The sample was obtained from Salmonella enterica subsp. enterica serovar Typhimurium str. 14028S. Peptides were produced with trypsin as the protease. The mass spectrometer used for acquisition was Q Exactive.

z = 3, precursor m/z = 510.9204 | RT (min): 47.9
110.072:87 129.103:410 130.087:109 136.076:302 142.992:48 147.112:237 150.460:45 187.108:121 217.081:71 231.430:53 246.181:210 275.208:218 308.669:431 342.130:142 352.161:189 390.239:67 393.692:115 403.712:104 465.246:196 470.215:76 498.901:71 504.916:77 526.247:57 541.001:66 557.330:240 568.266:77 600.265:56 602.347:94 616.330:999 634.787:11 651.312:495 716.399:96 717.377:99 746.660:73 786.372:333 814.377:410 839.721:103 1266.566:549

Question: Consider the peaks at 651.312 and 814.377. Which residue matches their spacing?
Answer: A difference of 163.065 is observed; it matches tyrosine (Y), residue mass 163.063.

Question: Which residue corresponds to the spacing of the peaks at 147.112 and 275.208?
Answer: The spacing comes out at 128.096. That corresponds to lysine (K), residue mass 128.095.

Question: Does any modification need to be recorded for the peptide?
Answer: No reportable modification.

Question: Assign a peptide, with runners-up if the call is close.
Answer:
- DVHIEGYTPEDKK [near certain]

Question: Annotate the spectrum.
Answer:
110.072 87 imm H
129.103 410 y1-H2O
130.087 109 y1-NH3
136.076 302 imm Y
142.992 48 n/a
147.112 237 y1
150.460 45 n/a
187.108 121 a2
217.081 71 n/a
231.430 53 n/a
246.181 210 n/a
275.208 218 y2
308.669 431 y5^2+
342.130 142 internal-PED
352.161 189 b3
390.239 67 y3
393.692 115 n/a
403.712 104 n/a
465.246 196 b4
470.215 76 n/a
498.901 71 n/a
504.916 77 precursor-H2O^3+
526.247 57 n/a
541.001 66 n/a
557.330 240 n/a
568.266 77 n/a
600.265 56 n/a
602.347 94 n/a
616.330 999 y5
634.787 11 n/a
651.312 495 b6
716.399 96 n/a
717.377 99 y6
746.660 73 n/a
786.372 333 a7
814.377 410 b7
839.721 103 n/a
1266.566 549 n/a

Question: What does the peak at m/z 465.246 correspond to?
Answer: The ion at m/z 465.246 is b4, corresponding to the first 4 residues (DVHI), charge 1+.